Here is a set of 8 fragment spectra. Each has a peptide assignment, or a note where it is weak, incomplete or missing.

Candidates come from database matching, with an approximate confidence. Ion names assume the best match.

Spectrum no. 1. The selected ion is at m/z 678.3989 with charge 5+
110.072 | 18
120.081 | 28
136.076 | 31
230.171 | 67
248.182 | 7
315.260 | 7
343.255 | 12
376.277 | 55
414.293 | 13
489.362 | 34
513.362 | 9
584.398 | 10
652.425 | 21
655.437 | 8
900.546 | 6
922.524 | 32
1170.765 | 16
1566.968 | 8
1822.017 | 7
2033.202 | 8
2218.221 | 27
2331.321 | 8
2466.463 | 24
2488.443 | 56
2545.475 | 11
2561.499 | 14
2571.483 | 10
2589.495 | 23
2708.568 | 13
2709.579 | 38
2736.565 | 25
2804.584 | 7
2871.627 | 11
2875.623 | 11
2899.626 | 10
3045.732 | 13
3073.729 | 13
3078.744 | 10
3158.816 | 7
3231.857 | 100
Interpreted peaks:
| m/z | ion |
|---|---|
| 376.277 | y1 |
| 489.362 | y2 |
| 652.425 | y3 |
| 900.546 | y5 |
| 1822.017 | y11 |
| 2218.221 | y15 |
| 2804.584 | y19 |
| 2875.623 | y20 |
| 3045.732 | y22 |
| 343.255 | b1 |
| 414.293 | b2 |
| 513.362 | b3 |
| 584.398 | b4 |
| 655.437 | b5 |
| 1170.765 | b8 |
| 1566.968 | b12 |
| 2488.443 | b18 |
| 2589.495 | b19 |
| 2736.565 | b20 |
| 2899.626 | b21 |
| 2571.483 | b19-H2O |
| 315.260 | a1 |
| 2561.499 | a19 |
| 2708.568 | a20 |
| 2871.627 | a21 |
| 120.081 | imm(F) |
| 136.076 | imm(Y) |
| 230.171 | tag ion |
| 2709.579 | a20 isotope |
Proposed sequence: (tmt)-IAVAAASK(tmt)PAVEIK(tmt)QEGDTFYIK(tmt) and a sodium ion in place of a proton (+21.982 Da), position not fixed by the fragments, 0.90
Organism: Homo sapiens

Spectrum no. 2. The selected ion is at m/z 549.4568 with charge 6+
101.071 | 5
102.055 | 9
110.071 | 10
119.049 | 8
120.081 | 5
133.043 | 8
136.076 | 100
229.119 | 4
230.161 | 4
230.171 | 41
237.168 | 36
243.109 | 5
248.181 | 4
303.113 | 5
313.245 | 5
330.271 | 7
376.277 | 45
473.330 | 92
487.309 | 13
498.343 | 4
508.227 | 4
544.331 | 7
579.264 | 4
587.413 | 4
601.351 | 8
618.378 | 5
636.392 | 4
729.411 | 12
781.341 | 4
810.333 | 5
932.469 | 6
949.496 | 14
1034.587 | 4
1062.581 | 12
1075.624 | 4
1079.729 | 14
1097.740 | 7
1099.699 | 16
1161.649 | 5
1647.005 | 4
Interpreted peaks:
| m/z | ion |
|---|---|
| 376.277 | y1 |
| 473.330 | y2 |
| 237.168 | y2++ |
| 636.392 | y3 |
| 487.309 | b2 |
| 544.331 | b3 |
| 601.351 | b4 |
| 729.411 | b5 |
| 949.496 | b7 |
| 1062.581 | b8 |
| 1161.649 | b9 |
| 932.469 | b7-NH3 |
| 330.271 | a1 |
| 1034.587 | a8 |
| 229.119 | int(VE) |
| 243.109 | int(GGQ) |
| 303.113 | int(AAC(cam)) |
| 101.071 | imm(Q) |
| 102.055 | imm(E) |
| 110.071 | imm(H) |
| 133.043 | imm(C(cam)) |
| 136.076 | imm(Y) |
| 230.171 | tag ion |
Proposed sequence: (tmt)-KEGGQYGLVAAC(cam)AAGGQGHAMIVEAYPK(tmt), 0.55; alternatively K(tmt)EGGQYGLVAAC(cam)AAGGQGHAMIVEAYPK(tmt), 0.35
Localization is not certain.
Organism: Homo sapiens

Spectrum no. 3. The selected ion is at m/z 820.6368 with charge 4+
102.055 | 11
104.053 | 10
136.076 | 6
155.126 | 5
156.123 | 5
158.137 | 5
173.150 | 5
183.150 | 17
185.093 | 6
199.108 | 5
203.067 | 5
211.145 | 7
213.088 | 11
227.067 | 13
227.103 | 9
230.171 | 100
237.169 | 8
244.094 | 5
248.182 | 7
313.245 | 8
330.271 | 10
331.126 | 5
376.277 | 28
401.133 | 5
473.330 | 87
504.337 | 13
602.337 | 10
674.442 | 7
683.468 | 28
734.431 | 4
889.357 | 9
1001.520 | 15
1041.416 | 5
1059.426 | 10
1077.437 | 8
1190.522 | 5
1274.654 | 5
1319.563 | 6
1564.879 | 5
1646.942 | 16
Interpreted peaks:
| m/z | ion |
|---|---|
| 376.277 | y1 |
| 473.330 | y2 |
| 237.169 | y2++ |
| 683.468 | y4 |
| 889.357 | b7 |
| 1077.437 | b9 |
| 1190.522 | b10 |
| 1319.563 | b11 |
| 1059.426 | b9-H2O |
| 331.126 | int(SDQ) |
| 102.055 | imm(E) |
| 104.053 | imm(M) |
| 230.171 | tag ion |
Proposed sequence: TREEEEDSTIEASDQVSDDTVEMPLPK(tmt), 0.90
Molecular formula: C132[13C]4H220N33[15N]O57S
Organism: Homo sapiens
Stretches of unproven order: T1-D7, S8-T9, A12-M23, P24-L25

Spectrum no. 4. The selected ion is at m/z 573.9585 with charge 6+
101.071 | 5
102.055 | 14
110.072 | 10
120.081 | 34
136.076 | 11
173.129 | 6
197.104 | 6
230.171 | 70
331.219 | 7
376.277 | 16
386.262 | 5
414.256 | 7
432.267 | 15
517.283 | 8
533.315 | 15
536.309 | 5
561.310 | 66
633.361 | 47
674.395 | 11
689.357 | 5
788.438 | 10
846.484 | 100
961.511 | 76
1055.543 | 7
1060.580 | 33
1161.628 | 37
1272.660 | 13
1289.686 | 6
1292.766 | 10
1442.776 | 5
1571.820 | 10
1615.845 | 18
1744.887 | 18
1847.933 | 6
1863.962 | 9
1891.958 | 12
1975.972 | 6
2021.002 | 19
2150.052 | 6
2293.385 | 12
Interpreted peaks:
| m/z | ion |
|---|---|
| 376.277 | y1 |
| 536.309 | y2 |
| 633.361 | y3 |
| 846.484 | y5 |
| 961.511 | y6 |
| 1060.580 | y7 |
| 1161.628 | y8 |
| 1289.686 | y9 |
| 331.219 | b1 |
| 432.267 | b2 |
| 561.310 | b3 |
| 674.395 | b4 |
| 788.438 | b5 |
| 1292.766 | b7 |
| 1615.845 | b10 |
| 1744.887 | b11 |
| 1891.958 | b12 |
| 2021.002 | b13 |
| 2150.052 | b14 |
| 1272.660 | y9-NH3 |
| 414.256 | b2-H2O |
| 533.315 | a3 |
| 1863.962 | a12 |
| 101.071 | imm(Q) |
| 102.055 | imm(E) |
| 120.081 | imm(F) |
| 230.171 | tag ion |
Proposed sequence: (tmt)-TTEINFK(tmt)VGEEFEEQTVDGRPC(cam)K(tmt), carrying a calcium ion in place of two protons (+37.947 Da) at an undetermined site, 0.90
Organism: Homo sapiens

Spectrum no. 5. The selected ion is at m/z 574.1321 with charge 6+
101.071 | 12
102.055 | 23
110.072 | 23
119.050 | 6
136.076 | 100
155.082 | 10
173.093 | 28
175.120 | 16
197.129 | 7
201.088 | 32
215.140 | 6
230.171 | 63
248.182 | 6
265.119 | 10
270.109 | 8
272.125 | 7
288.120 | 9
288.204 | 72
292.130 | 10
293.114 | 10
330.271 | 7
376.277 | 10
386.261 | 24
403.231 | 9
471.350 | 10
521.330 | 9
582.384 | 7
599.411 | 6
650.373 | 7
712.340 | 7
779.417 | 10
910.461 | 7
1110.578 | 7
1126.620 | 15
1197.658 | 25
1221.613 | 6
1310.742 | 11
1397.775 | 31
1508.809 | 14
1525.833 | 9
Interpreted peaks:
| m/z | ion |
|---|---|
| 175.120 | y1 |
| 288.204 | y2 |
| 403.231 | y3 |
| 712.340 | y6 |
| 1126.620 | y8 |
| 1197.658 | y9 |
| 1310.742 | y10 |
| 1397.775 | y11 |
| 1525.833 | y12 |
| 201.088 | b2 |
| 272.125 | b3 |
| 1508.809 | y12-NH3 |
| 173.093 | a2 |
| 265.119 | int(YE-CO) |
| 270.109 | int(AES-H2O) |
| 288.120 | int(AES) |
| 292.130 | int(YQ) |
| 293.114 | int(YE) |
| 471.350 | int(IK(tmt)) |
| 521.330 | int(K(tmt)Y) |
| 599.411 | int(QIK(tmt)) |
| 650.373 | int(K(tmt)YE) |
| 779.417 | int(K(tmt)YEE) |
| 101.071 | imm(Q) |
| 102.055 | imm(E) |
| 110.072 | imm(H) |
| 136.076 | imm(Y) |
| 230.171 | tag ion |
Proposed sequence: AEAESMYQIK(tmt)YEELQSLAGK(tmt)HGDDLR, 0.90
Molecular formula: C144[13C]8H241N37[15N]2O49S
Organism: Homo sapiens
Stretches of unproven order: A1-E2, E4-L14, G19-K20, H21-D23

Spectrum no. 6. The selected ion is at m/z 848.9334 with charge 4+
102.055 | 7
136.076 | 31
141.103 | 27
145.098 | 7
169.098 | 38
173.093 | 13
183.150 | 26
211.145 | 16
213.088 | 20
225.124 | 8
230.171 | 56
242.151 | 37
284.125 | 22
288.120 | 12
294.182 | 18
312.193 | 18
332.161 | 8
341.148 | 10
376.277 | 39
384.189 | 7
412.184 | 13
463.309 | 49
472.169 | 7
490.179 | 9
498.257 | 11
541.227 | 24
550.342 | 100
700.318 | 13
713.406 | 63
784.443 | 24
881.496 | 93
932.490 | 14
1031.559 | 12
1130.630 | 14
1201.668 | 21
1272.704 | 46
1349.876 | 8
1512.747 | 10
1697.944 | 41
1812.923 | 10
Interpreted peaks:
| m/z | ion |
|---|---|
| 376.277 | y1 |
| 463.309 | y2 |
| 550.342 | y3 |
| 713.406 | y4 |
| 784.443 | y5 |
| 881.496 | y6 |
| 242.151 | b2 |
| 1130.630 | b8 |
| 1201.668 | b9 |
| 1272.704 | b10 |
| 1812.923 | b16 |
| 225.124 | b2-NH3 |
| 498.257 | b5-NH3 |
| 141.103 | int(AP-CO) |
| 145.098 | int(TA-CO) |
| 169.098 | int(AP) |
| 173.093 | int(TA) |
| 183.150 | int(PI-CO) |
| 211.145 | int(PI) |
| 213.088 | int(PD) |
| 284.125 | int(APD) |
| 288.120 | int(TAD) |
| 294.182 | int(PIT-H2O) |
| 312.193 | int(PIT) |
| 332.161 | int(PAY) |
| 341.148 | int(PDAG) |
| 412.184 | int(PDAGA) |
| 541.227 | int(PDAGAE) |
| 102.055 | imm(E) |
| 136.076 | imm(Y) |
| 230.171 | tag ion |
Proposed sequence: IQVSSEK(tmt)EAAPDAGAEPITADSDPAYSSK(tmt), 0.90
Molecular formula: C140[13C]8H236N34[15N]2O54
Organism: Homo sapiens
Stretches of unproven order: I1-Q2, V3-E8, P11-E16, P17-D23

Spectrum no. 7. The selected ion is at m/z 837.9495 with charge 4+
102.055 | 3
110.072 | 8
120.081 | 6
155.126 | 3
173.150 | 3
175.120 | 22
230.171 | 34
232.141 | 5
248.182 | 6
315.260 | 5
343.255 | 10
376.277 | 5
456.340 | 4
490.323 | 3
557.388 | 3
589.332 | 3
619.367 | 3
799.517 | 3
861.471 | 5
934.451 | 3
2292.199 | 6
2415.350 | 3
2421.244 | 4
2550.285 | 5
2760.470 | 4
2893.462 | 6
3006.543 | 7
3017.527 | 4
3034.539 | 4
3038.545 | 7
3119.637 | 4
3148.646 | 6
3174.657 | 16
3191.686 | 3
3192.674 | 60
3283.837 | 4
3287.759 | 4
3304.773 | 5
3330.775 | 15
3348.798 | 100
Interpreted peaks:
| m/z | ion |
|---|---|
| 175.120 | y1 |
| 589.332 | y5 |
| 934.451 | y8 |
| 2292.199 | y15 |
| 2421.244 | y16 |
| 2550.285 | y17 |
| 2893.462 | y20 |
| 3006.543 | y21 |
| 343.255 | b1 |
| 456.340 | b2 |
| 557.388 | b3 |
| 799.517 | b5 |
| 2415.350 | b14 |
| 2760.470 | b17 |
| 3174.657 | b21 |
| 315.260 | a1 |
| 3348.798 | prec |
| 102.055 | imm(E) |
| 230.171 | tag ion |
Proposed sequence: (tmt)-LITLEEEMTK(tmt)YK(tmt)PESEELTAER with a sodium ion in place of a proton (+21.982 Da) (unlocalised), 0.40; alternatively none of these, 0.60

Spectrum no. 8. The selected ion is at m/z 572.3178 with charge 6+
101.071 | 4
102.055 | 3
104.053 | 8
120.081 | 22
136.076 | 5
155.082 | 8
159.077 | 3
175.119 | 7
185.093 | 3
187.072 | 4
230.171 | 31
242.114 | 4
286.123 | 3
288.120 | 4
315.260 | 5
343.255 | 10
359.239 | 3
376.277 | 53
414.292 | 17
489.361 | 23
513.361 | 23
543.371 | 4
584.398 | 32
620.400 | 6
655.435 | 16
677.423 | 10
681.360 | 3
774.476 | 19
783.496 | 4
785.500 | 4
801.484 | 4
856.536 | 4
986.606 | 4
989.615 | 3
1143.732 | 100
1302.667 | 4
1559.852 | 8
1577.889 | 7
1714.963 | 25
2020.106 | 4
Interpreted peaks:
| m/z | ion |
|---|---|
| 376.277 | y1 |
| 489.361 | y2 |
| 620.400 | y3 |
| 677.423 | y4 |
| 774.476 | y5 |
| 343.255 | b1 |
| 414.292 | b2 |
| 513.361 | b3 |
| 584.398 | b4 |
| 655.435 | b5 |
| 783.496 | b6 |
| 1577.889 | b10 |
| 2020.106 | b15 |
| 315.260 | a1 |
| 155.082 | int(PG) |
| 159.077 | int(TG) |
| 185.093 | int(SP) |
| 187.072 | int(GE) |
| 242.114 | int(SPG) |
| 286.123 | int(PGM) |
| 288.120 | int(TGE) |
| 681.360 | int(C(cam)YK(tmt)) |
| 101.071 | imm(Q) |
| 102.055 | imm(E) |
| 104.053 | imm(M) |
| 120.081 | imm(F) |
| 136.076 | imm(Y) |
| 230.171 | tag ion |
Proposed sequence: (tmt)-IAVAAQNC(cam)YK(tmt)VTNGAFTGEISPGMIK(tmt) selected as M+1, 0.98
Molecular formula: C144[13C]12H254N35[15N]3O43S2
Organism: Homo sapiens
Stretches of unproven order: N7-K10, V11-A15, F16-S21

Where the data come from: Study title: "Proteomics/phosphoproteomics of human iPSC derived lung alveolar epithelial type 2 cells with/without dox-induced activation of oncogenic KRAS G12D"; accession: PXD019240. Organism of origin: Homo sapiens. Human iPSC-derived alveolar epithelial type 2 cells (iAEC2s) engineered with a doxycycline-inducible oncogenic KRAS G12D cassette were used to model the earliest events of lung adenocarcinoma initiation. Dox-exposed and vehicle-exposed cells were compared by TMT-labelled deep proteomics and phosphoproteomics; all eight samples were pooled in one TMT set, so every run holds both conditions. The protein sample was treated with trypsin for digestion. Instrument = Q Exactive HF-X. Processing: isotope clusters collapsed and converted to charge 1; other peaks left as measured.